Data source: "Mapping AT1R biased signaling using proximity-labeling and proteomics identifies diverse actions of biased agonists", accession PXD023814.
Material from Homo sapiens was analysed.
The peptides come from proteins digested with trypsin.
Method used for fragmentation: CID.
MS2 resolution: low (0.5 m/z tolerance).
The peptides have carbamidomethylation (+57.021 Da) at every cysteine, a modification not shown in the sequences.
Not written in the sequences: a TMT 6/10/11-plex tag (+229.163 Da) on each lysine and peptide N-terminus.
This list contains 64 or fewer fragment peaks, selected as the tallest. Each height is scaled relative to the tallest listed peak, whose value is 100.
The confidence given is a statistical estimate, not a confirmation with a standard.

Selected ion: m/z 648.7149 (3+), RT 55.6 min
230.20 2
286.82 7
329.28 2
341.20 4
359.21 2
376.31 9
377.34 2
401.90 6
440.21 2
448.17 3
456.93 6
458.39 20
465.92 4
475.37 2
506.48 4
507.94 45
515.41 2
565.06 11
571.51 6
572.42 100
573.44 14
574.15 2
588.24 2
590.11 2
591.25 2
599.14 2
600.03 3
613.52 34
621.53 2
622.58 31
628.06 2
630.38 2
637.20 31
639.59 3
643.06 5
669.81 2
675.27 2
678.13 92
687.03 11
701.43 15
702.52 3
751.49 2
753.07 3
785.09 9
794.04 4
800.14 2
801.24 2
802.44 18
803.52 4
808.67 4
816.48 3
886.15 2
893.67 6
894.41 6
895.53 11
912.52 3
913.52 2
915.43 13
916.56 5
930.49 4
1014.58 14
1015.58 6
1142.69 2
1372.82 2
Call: AMLDAALVQTEPVK, 0.99
Monoisotopic mass: 1943.1167 Da | Matched intensity: 75% | Bonds covered: 6 of 13 | Organism: Homo sapiens
What each peak is:
230.20 2 none
286.82 7 y3^2
329.28 2 none
341.20 4 none
359.21 2 y1-NH3
376.31 9 y1
377.34 2 y1 iso1
401.90 6 none
440.21 2 none
448.17 3 none
456.93 6 none
458.39 20 b7^2
465.92 4 y6^2
475.37 2 y2
506.48 4 y7-H2O^2
507.94 45 b8^2
515.41 2 none
565.06 11 none
571.51 6 none
572.42 100 y3
573.44 14 y3 iso1
574.15 2 none
588.24 2 none
590.11 2 none
591.25 2 none
599.14 2 none
600.03 3 none
613.52 34 b10-H2O^2
621.53 2 none
622.58 31 b10^2
628.06 2 none
630.38 2 none
637.20 31 none
639.59 3 none
643.06 5 none
669.81 2 none
675.27 2 none
678.13 92 b11-H2O^2
687.03 11 b11^2
701.43 15 y4
702.52 3 y4 iso1
751.49 2 none
753.07 3 none
785.09 9 b13^2
794.04 4 none
800.14 2 none
801.24 2 none
802.44 18 y5 or b6
803.52 4 none
808.67 4 none
816.48 3 none
886.15 2 none
893.67 6 none
894.41 6 none
895.53 11 none
912.52 3 y6-H2O
913.52 2 y6-H2O iso1
915.43 13 b7
916.56 5 b7 iso1
930.49 4 y6
1014.58 14 b8
1015.58 6 b8 iso1
1142.69 2 none
1372.82 2 b11